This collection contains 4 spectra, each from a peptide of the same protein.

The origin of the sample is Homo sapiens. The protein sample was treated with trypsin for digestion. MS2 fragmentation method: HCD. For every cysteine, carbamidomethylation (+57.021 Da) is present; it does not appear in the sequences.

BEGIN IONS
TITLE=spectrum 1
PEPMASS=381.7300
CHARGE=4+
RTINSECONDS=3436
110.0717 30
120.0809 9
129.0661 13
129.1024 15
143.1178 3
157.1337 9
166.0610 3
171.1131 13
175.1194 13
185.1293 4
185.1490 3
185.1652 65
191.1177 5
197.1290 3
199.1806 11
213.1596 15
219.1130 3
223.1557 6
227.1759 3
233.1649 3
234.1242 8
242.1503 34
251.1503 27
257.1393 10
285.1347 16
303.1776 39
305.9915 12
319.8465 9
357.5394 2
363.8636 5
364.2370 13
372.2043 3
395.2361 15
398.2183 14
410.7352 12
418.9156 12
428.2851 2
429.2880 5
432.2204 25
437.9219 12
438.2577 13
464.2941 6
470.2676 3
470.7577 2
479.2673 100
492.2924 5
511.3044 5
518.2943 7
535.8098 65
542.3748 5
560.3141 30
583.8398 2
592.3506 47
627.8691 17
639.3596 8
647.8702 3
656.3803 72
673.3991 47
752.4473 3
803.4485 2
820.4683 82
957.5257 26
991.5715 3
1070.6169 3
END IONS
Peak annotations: y_1 at 175.1194, y_2 at 303.1776, y_3 at 432.2204, y_4 at 560.3141, y_5 at 673.3991, y_6 at 820.4683, y_6++ at 410.7352, y_7 at 957.5257, y_7++ at 479.2673, y_7+++ at 319.8465, y_8 at 1070.6169, y_8++ at 535.8098, y_8+++ at 357.5394, y_9++ at 592.3506, y_9+++ at 395.2361, y_10++ at 627.8691, y_10+++ at 418.9156, y_11++ at 656.3803, y_11+++ at 437.9219, b_2 at 213.1596, y_6-NH3 at 803.4485, y_7-NH3++ at 470.7577, y_9-NH3++ at 583.8398, y_11-NH3++ at 647.8702, a_2 at 185.1652, int GA at 129.0661, int LG-CO at 143.1178, int AL-CO at 157.1337, int LG at 171.1131, int AL at 185.1293, int LL-CO at 199.1806, int LH-CO at 223.1557, int LL at 227.1759, int LGA at 242.1503, int LH at 251.1503, int HF-CO at 257.1393, int HF at 285.1347, int LLH at 364.2370, int LHF at 398.2183, int LLHF at 511.3044, int FLKE at 518.2943, immonium H at 110.0717, immonium F at 120.0809, y_11+++ iso1 at 438.2577
First choice: VLGALLHFLKEQR
Assignment confidence: 90%
Other contenders: none found

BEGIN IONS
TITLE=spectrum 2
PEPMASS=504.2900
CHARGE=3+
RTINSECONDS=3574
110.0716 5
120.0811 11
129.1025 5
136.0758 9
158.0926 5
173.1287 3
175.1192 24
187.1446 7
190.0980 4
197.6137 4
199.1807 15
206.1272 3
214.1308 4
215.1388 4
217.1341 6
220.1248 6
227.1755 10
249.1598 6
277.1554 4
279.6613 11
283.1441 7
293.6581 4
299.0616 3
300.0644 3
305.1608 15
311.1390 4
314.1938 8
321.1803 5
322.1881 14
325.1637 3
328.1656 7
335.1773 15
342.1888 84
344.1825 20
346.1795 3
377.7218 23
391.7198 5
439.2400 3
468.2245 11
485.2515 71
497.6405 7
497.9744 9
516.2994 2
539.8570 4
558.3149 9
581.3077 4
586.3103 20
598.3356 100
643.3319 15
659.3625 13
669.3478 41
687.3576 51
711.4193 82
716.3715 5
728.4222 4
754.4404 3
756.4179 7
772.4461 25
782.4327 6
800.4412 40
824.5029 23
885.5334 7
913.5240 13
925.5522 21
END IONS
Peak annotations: y_1 at 175.1192, y_2 at 322.1881, y_3 at 485.2515, y_4 at 598.3356, y_5 at 711.4193, y_6 at 824.5029, y_7 at 925.5522, b_2 at 214.1308, b_3 at 342.1888, b_4 at 439.2400, b_4++ at 220.1248, b_5 at 586.3103, b_5++ at 293.6581, b_6 at 687.3576, b_6++ at 344.1825, b_7 at 800.4412, b_8 at 913.5240, y_1-NH3 at 158.0926, y_2-NH3 at 305.1608, y_3-NH3 at 468.2245, y_4-NH3 at 581.3077, b_3-NH3 at 325.1637, b_6-H2O at 669.3478, b_6-H2O++ at 335.1773, b_7-H2O at 782.4327, b_7-H2O++ at 391.7198, a_3 at 314.1938, a_5 at 558.3149, a_6 at 659.3625, a_7 at 772.4461, a_8 at 885.5334, int TI-CO at 187.1446, int II-CO at 199.1807, int TI at 215.1388, int II at 227.1755, int LY-CO at 249.1598, int LY at 277.1554, int YF-CO at 283.1441, int YF at 311.1390, int PFT-H2O at 328.1656, int PFT at 346.1795, immonium F at 120.0811, immonium Y at 136.0758
First choice: RGQPFTIILYFR
Assignment confidence: 99%
Other contenders: none found

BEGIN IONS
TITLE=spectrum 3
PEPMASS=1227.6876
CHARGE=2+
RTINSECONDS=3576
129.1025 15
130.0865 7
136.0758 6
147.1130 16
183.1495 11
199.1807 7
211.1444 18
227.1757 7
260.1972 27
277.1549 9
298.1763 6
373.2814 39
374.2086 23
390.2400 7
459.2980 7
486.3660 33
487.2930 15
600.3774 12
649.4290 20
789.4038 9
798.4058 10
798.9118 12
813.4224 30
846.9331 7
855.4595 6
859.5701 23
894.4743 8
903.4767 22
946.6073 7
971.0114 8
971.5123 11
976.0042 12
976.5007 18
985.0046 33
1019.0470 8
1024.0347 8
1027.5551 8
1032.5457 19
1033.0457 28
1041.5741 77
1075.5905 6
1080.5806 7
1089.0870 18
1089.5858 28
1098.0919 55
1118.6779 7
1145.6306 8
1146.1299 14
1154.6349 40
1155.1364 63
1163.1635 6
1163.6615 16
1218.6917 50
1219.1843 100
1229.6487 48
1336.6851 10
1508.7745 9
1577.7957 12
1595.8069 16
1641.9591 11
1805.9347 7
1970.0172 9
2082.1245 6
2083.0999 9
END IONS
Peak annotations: y_1 at 147.1130, y_2 at 260.1972, y_3 at 373.2814, y_4 at 486.3660, y_5 at 649.4290, y_7 at 859.5701, y_8 at 946.6073, y_10 at 1118.6779, y_15 at 1641.9591, y_21++ at 1163.1635, b_7 at 813.4224, b_12 at 1336.6851, b_14 at 1508.7745, b_15 at 1595.8069, b_15++ at 798.4058, b_16++ at 846.9331, b_17 at 1805.9347, b_17++ at 903.4767, b_18++ at 985.0046, b_20++ at 1098.0919, b_21++ at 1154.6349, y_1-H2O at 129.1025, y_1-NH3 at 130.0865, b_15-H2O at 1577.7957, b_15-H2O++ at 789.4038, b_17-H2O++ at 894.4743, b_18-H2O++ at 976.0042, b_18-NH3++ at 976.5007, b_19-H2O++ at 1032.5457, b_20-H2O++ at 1089.0870, b_20-NH3++ at 1089.5858, b_21-H2O++ at 1145.6306, b_21-NH3++ at 1146.1299, precursor-H2O++ at 1218.6917, int PL-CO at 183.1495, int LL-CO at 199.1807, int PL at 211.1444, int LL at 227.1757, int LY at 277.1549, int PSL at 298.1763, int PLY at 374.2086, int LYL at 390.2400, int PLYL at 487.2930, int PLYLL at 600.3774, immonium Y at 136.0758, b_15++ iso1 at 798.9118, b_19-H2O++ iso1 at 1033.0457, b_21++ iso1 at 1155.1364, y_21++ iso1 at 1163.6615, precursor-H2O++ iso1 at 1219.1843
First choice: EKDNGIRPPSLETASPLYLLLK
Assignment confidence: 99%
Other contenders: none found

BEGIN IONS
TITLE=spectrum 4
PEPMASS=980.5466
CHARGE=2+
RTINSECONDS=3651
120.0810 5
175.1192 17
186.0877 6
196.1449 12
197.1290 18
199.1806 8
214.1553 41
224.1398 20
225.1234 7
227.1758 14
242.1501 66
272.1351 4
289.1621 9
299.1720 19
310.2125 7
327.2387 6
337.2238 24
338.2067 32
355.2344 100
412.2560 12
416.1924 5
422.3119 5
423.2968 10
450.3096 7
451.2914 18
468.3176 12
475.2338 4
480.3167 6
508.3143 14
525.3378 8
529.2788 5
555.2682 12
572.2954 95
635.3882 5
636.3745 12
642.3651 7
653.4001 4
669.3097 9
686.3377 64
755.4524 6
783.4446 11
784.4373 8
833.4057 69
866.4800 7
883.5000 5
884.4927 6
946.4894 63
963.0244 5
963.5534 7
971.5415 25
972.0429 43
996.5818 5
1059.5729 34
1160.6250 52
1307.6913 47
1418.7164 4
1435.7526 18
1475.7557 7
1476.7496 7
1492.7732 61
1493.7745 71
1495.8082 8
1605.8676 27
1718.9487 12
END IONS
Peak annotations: y_1 at 175.1192, y_2 at 289.1621, y_4 at 572.2954, y_5 at 686.3377, y_6 at 833.4057, y_7 at 946.4894, y_8 at 1059.5729, y_9 at 1160.6250, y_10 at 1307.6913, y_11 at 1435.7526, y_12 at 1492.7732, y_13 at 1605.8676, y_14 at 1718.9487, b_2 at 242.1501, b_3 at 355.2344, b_4 at 468.3176, b_5 at 525.3378, b_6 at 653.4001, y_2-NH3 at 272.1351, y_4-NH3 at 555.2682, y_5-NH3 at 669.3097, y_11-NH3 at 1418.7164, y_12-NH3 at 1475.7557, b_2-H2O at 224.1398, b_2-NH3 at 225.1234, b_3-H2O at 337.2238, b_3-NH3 at 338.2067, b_4-H2O at 450.3096, b_4-NH3 at 451.2914, b_5-NH3 at 508.3143, b_6-H2O at 635.3882, b_6-NH3 at 636.3745, b_7-NH3 at 783.4446, b_8-H2O at 883.5000, b_8-NH3 at 884.4927, b_9-H2O at 996.5818, a_2 at 214.1553, a_3 at 327.2387, precursor-H2O++ at 971.5415, int GQ at 186.0877, int LL-CO at 199.1806, int LL at 227.1758, int LGQ at 299.1720, int LLGQ at 412.2560, immonium F at 120.0810, precursor-H2O++ iso1 at 972.0429, y_12-NH3 iso1 at 1476.7496, y_12 iso1 at 1493.7745
First choice: QLLLGQFTLLFNPWNR
Assignment confidence: 99%
Other contenders: none found

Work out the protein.
Protein 4.2 (EPB42, P16452).

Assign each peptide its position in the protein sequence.
RGQPFTIILYFR (35-46), QLLLGQFTLLFNPWNR (128-143), VLGALLHFLKEQR (214-226), EKDNGIRPPSLETASPLYLLLK (459-480).

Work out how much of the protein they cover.
63/691 residues (9%).